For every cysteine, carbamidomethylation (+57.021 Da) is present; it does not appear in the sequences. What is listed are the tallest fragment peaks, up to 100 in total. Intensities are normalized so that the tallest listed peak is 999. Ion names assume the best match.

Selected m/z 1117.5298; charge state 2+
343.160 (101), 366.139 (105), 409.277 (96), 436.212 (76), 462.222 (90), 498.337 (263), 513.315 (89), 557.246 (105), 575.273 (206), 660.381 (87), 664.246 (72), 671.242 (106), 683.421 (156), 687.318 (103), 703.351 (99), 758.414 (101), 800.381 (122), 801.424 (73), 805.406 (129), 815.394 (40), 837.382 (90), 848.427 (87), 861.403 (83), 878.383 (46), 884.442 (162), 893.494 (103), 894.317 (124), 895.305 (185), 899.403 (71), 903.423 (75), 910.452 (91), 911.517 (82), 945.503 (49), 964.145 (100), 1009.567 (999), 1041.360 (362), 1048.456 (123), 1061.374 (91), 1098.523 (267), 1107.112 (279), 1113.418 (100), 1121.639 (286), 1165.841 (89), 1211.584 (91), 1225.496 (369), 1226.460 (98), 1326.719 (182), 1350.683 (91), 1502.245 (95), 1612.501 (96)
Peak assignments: 498.337 (y4); 1009.567 (y9); 664.246 (b5); 894.317 (b7 +DD); 1041.360 (b8 +F); 1225.496 (b10 +AL)
What it could be:
- [Acetyl]-VYDDEDDFALPEGVEPLLR: uncertain, 40%
Measured neutral mass: 2233.045 Da

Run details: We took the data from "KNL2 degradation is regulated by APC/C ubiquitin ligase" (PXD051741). Organism of origin: Arabidopsis thaliana. Sample conditions: extract: IgG bead affinity purification, in-gel tryptic digest. Peptides were generated by digestion with trypsin. Tandem mass spectra were obtained on maXis.